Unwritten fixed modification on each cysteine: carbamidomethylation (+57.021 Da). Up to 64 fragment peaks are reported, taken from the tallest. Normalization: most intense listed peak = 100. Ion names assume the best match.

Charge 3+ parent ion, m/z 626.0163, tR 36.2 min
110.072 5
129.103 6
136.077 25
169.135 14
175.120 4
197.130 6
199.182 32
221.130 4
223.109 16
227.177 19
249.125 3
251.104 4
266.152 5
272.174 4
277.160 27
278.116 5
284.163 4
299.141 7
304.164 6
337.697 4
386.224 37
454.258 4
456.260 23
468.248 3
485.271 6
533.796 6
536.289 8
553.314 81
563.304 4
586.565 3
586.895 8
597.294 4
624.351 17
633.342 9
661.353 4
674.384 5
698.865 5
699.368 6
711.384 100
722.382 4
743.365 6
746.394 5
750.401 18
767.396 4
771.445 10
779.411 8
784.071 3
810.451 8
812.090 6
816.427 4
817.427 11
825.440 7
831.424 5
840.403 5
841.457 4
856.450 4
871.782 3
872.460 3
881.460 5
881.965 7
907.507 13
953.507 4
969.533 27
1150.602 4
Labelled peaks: y(1) (175.120), y(2) (272.174), y(4) (456.260), y(5) (553.314), y(5)++ (277.160), y(6) (624.351), y(7) (711.384), y(8) (810.451), y(9) (907.507), y(9)++ (454.258), y(11) (1150.602), y(15)++ (825.440), b(2) (227.177), b(8) (969.533), b(8)++ (485.271), b(9)++ (533.796), y(5)-NH3 (536.289), y(6)-NH3++ (304.164), y(15)-H2O++ (816.427), a(2) (199.182), internal PV-CO (169.135), internal PV (197.130), internal APP (266.152), internal PVS (284.163)
ID: ILQ[+0.9840]EKLDQPVSAPPSPR
Confidence: about even, 55%
Other candidates: ILQEKLDQ[+0.9840]PVSAPPSPR (about even, 45%)
Organism: Homo sapiens
Observed mass: 1875.027 Da

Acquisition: The analysed material came from Homo sapiens. The protease used was trypsin. Fragmented by HCD.